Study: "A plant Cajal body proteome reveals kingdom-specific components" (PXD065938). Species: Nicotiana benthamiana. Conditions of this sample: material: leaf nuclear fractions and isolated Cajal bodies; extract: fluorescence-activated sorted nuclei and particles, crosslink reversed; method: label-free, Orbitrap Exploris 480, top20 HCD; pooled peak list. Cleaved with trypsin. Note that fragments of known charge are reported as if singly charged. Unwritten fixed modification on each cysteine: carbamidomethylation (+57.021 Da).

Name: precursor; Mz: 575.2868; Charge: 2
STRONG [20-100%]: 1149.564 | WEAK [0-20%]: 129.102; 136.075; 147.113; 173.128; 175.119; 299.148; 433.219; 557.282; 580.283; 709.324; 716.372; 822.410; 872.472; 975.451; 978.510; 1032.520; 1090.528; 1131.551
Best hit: [+42.0106]-ERIEQYNR, 0.35
Precursor neutral mass: 1148.559 Da
Ion assignments: 136.075: Imm-Y | 175.119: y1 | 580.283: y4 | 709.324: y5 | 822.410: y6 | 975.451: b7 | 978.510: y7 | 1149.564: p